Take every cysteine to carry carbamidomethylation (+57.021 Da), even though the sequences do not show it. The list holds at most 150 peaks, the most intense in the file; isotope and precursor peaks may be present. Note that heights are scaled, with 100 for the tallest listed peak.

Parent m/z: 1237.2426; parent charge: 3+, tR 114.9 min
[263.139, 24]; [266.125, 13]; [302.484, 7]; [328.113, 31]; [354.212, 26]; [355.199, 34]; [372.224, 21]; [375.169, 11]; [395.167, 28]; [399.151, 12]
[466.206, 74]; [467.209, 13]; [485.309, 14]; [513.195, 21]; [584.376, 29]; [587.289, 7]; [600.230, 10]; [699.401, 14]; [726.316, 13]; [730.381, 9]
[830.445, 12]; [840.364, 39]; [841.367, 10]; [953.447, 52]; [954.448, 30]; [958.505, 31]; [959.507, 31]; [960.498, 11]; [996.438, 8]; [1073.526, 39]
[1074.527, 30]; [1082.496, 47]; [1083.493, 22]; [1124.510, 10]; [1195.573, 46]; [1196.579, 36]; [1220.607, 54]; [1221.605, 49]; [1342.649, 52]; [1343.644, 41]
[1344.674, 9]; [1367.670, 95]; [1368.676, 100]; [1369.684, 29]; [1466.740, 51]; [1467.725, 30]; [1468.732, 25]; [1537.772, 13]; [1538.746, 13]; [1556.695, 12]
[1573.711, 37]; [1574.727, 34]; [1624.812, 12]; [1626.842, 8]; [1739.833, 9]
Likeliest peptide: AGHEAPYNIELFSGSPDDANSAVFFN[Deamidated]GAMDVLQPK (confidence 0.99)
Calculated mass: 3708.7042 Da
Measured neutral mass: 3708.706 Da
Peak labels:
266.125  b3+
328.113  PDD internal
354.212  y3-H2O+
355.199  y3-NH3+
372.224  y3+
375.169  PYN internal
395.167  b4+
399.151  PDDA internal
466.206  b5+
467.209  b5+ isotope
485.309  y4+
513.195  PDDAN internal
584.376  y5+
600.230  PDDANS internal
699.401  y6+
726.316  b7+
730.381  PYNIEL internal
830.445  y7+
840.364  b8+
841.367  b8+ isotope
953.447  b9+
954.448  b9+ isotope
958.505  y9+
959.507  y9+ isotope
1073.526  y10+
1074.527  y10+ isotope
1082.496  b10+
1083.493  b10+ isotope
1195.573  b11+
1196.579  b11+ isotope
1220.607  y11+
1221.605  y11+ isotope
1342.649  b12+
1343.644  b12+ isotope
1367.670  y12+
1368.676  y12+ isotope
1369.684  y12+ 2nd isotope
1466.740  y13+
1537.772  y14+
1556.695  b15-NH3+
1573.711  b15+
1574.727  b15+ isotope
1624.812  y15+

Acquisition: In terms of species, the sample is from Microbacterium sp. Sample details: strain: HG3. Enzyme used for proteolysis: trypsin. Instrument of acquisition: Q Exactive HF.